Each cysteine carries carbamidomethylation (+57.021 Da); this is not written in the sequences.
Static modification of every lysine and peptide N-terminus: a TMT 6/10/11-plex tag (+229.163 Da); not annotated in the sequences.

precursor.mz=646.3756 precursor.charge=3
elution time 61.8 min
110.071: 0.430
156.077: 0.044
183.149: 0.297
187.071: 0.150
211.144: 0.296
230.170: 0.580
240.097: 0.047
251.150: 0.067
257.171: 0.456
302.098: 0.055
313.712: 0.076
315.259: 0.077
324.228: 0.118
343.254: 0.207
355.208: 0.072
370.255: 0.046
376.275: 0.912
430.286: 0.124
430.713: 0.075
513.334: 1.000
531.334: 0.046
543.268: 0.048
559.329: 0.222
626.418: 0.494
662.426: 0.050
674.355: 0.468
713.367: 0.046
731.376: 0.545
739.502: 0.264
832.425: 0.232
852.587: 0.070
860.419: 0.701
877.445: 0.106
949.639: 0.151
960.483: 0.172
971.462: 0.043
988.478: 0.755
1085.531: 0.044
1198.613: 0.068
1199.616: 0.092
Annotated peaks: 376.275 (y1 +K) | 513.334 (y2 +H) | 257.171 (y2 2+) | 626.418 (y3 +L) | 313.712 (y3 2+) | 739.502 (y4 +L) | 370.255 (y4 2+) | 852.587 (y5 +L) | 949.639 (y6 +P) | 343.254 (b1 +I) | 430.286 (b2 +S) | 559.329 (b3 +E) | 674.355 (b4 +D) | 731.376 (b5 +G) | 860.419 (b6 +E) | 988.478 (b7 +Q) | 1085.531 (b8 +P) | 1198.613 (b9 +L) | 713.367 (b5-H2O) | 315.259 (a1) | 531.334 (a3) | 832.425 (a6) | 960.483 (a7) | 183.149 (int. PL-CO) | 187.071 (int. GE) | 211.144 (int. PL) | 251.150 (int. LH) | 302.098 (int. EDG) | 324.228 (int. PLL) | 110.071 (H immonium) | 230.170 (intact tag) | 1199.616 (b9 isotope)
Leading candidate: ISEDGEQPLLLHK - very high, 99%
Modified residues: only the fixed ones
Elemental formula: C81[13C]8H147N19[15N]2O26
Monoisotopic mass: 1936.1035 Da
Intensity explained: 95%
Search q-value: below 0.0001
Measured neutral mass: 1936.105 Da

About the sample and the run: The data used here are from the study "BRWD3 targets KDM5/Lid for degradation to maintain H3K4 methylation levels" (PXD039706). Organism: Drosophila melanogaster. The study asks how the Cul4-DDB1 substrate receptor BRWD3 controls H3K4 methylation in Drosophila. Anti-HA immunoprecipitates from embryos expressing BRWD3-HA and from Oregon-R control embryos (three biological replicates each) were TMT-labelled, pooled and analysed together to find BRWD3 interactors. Conditions of this sample: material: embryos; time: 18-24 h after egg laying; extract: anti-HA immunoprecipitation; mixed conditions: BRWD3-HA IP and Oregon-R control IP, 3 replicates each. The proteins had been digested by trypsin. The instrument in this experiment was Orbitrap Fusion; ions were fragmented by HCD.